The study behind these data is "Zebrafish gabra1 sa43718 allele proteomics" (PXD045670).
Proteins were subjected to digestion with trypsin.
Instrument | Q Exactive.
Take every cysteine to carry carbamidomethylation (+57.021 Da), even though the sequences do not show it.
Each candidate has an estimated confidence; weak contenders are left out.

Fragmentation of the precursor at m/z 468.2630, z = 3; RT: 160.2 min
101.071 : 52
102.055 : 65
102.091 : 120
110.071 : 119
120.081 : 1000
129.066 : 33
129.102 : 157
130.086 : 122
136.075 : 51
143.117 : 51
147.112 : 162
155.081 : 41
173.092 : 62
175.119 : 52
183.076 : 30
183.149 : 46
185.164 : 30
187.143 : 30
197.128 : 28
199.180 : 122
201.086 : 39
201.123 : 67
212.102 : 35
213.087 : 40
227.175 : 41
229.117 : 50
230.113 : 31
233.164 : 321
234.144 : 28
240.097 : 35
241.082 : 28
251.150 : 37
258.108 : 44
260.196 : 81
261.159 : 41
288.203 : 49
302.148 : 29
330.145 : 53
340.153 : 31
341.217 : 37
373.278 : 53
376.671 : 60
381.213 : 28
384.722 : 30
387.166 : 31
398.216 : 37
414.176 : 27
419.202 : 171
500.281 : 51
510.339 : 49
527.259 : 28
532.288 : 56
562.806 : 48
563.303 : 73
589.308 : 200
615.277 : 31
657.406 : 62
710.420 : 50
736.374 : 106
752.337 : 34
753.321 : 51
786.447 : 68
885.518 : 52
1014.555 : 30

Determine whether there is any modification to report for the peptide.
No modifications to list.

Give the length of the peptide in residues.
Peptide length = 11 residues.

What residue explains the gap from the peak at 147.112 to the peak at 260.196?
The spacing comes out at 113.084. That corresponds to leucine or isoleucine (L/I), residue mass 113.084.

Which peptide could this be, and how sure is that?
{"FIQEVEFHLLK": "99%"}

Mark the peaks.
{"147.112": "y1", "260.196": "y2", "373.278": "y3", "187.143": "y3++", "510.339": "y4", "657.406": "y5", "786.447": "y6", "885.518": "y7", "1014.555": "y8", "261.159": "b2", "129.102": "y1-H2O", "130.086": "y1-NH3", "384.722": "y6-H2O++", "562.806": "y9-H2O++", "563.303": "y9-NH3++", "233.164": "a2", "199.180": "LL-CO internal", "201.123": "EV-CO internal", "227.175": "LL internal", "229.117": "EV internal", "230.113": "QE-CO internal", "240.097": "QE-H2O internal", "251.150": "HL internal", "258.108": "QE internal", "398.216": "FHL internal", "414.176": "EFH internal", "527.259": "EFHL internal", "101.071": "imm(Q)", "102.055": "imm(E)", "110.071": "imm(H)", "120.081": "imm(F)"}

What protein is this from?
Titin isoform X1 (ttn.1, A0AC58GHJ4), residues 703 to 713.

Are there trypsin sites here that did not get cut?
Missed sites: 0.